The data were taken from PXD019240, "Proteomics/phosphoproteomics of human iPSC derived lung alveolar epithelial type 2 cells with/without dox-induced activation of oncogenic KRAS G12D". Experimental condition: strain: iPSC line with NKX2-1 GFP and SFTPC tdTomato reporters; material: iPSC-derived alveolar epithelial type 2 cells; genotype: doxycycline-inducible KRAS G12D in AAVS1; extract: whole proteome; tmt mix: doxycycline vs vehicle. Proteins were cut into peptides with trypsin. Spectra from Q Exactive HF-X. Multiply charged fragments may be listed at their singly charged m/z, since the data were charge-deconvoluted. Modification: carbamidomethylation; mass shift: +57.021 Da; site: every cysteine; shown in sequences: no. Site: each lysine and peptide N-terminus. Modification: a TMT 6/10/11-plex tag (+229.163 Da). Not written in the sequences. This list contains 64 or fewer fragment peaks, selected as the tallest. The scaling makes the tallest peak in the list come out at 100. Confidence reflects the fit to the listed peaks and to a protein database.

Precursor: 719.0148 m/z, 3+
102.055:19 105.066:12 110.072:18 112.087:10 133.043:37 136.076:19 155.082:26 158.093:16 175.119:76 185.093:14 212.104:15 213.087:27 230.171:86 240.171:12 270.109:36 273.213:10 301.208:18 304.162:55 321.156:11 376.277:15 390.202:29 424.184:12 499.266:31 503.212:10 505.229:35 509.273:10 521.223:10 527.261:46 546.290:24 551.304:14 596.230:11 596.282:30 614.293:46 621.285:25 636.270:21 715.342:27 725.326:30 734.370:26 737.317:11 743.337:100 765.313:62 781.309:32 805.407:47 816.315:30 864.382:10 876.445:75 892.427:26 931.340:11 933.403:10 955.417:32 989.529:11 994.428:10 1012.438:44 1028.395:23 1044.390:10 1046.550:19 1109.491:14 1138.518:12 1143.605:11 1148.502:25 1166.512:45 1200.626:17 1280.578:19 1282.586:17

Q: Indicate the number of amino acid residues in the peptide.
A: 18 amino acid residues.

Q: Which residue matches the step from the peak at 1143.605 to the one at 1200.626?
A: The separation is 57.021, consistent with glycine (G) at residue mass 57.021.

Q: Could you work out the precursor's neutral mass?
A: 2154.023 Da, the result of (m/z minus 1.00728) times 3.

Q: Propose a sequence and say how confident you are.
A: CHSEPDGPGIAALTSEER, probability 99%

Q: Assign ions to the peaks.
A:
imm(E)	102.055
imm(H)	110.072
imm(R-NH3)	112.087
imm(C(cam))	133.043
internal GP	155.082
y1-NH3+	158.093
y1+	175.119
internal PD-CO	185.093
internal GPG	212.104
internal PD	213.087
cleaved tag	230.171
internal PDG	270.109
y2+	304.162
b1+	390.202
internal PDGPG	424.184
a2+	499.266
y4-NH3+	503.212
b2+	527.261
b3-H2O+	596.282
b3+	614.293
y5+	621.285
a4+	715.342
b4-H2O+	725.326
y6+	734.370
b4+	743.337
y7+	805.407
y8+	876.445
b6+	955.417
y9+	989.529
b7-H2O+	994.428
b7+	1012.438
y10+	1046.550
b8+	1109.491
a9+	1138.518
y11+	1143.605
b9-H2O+	1148.502
b9+	1166.512
y12+	1200.626

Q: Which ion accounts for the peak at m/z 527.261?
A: The ion observed at m/z 527.261 is b2+. It represents the first 2 residues (CH), charge 1+.

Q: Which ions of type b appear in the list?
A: b1, b2, b3, b4, b6, b7, b8 and b9.

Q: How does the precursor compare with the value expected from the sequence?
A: Calculated m/z: 719.0144; error: +0.5 ppm.

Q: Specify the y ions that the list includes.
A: y1, y2, y5, y6, y7, y8, y9, y10, y11 and y12.